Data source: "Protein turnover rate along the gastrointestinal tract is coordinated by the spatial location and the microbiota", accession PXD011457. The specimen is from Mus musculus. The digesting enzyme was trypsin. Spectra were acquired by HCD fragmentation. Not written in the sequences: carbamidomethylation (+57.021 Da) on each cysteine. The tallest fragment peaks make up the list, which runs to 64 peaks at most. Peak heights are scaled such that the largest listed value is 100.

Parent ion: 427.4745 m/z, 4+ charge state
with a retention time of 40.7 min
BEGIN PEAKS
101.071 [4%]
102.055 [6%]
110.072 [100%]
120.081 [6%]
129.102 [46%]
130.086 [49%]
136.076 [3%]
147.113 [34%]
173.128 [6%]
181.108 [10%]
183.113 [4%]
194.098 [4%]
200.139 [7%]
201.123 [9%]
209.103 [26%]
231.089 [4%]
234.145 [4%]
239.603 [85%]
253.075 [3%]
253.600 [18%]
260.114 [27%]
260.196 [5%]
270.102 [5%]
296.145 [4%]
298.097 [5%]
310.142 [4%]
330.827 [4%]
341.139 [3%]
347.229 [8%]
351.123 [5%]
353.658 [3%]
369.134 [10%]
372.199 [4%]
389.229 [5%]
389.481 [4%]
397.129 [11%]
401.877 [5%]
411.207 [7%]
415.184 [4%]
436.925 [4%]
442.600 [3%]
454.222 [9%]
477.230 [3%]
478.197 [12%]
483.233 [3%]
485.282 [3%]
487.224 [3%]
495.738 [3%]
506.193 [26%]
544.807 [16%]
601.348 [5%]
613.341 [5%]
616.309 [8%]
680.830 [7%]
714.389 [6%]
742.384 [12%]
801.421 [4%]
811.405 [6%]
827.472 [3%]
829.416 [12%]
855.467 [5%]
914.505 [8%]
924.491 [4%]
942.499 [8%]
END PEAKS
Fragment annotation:
147.113,y1 +K
260.196,y2 +L
347.229,y3 +S
544.807,y9 2+
601.348,y10 2+ +L
209.103,b2 +HA
369.134,b3 +C
506.193,b4 +H
253.600,b4 2+
310.142,b5 2+ +L
353.658,b6 2+ +S
495.738,b8 2+ +QR
330.827,b8 3+
616.309,b10 2+ +LQ
411.207,b10 3+
680.830,b11 2+ +E
454.222,b11 3+
483.233,b12 3+ +S
129.102,y1-H2O
130.086,y1-NH3
351.123,b3-H2O
487.224,b8-NH3 2+
181.108,a2
341.139,a3
478.197,a4
173.128,internal LS-CO
183.113,internal LS-H2O
201.123,internal LS
270.102,internal CH-CO
298.097,internal CH
372.199,internal SQR
485.282,internal LSQR
101.071,imm(Q)
102.055,imm(E)
110.072,imm(H)
Hits:
* HACHLSQRLQESLK [99%]
Modified residues: only the fixed ones
Monoisotopic mass: 1705.8682 Da
Precursor error: +0.4 ppm
Bond coverage: 10 of 13
From protein: Pyridoxal-dependent decarboxylase domain-containing protein 1 (Pdxdc1, Q99K01)
Position in protein: 359-372
Measured neutral mass: 1705.869 Da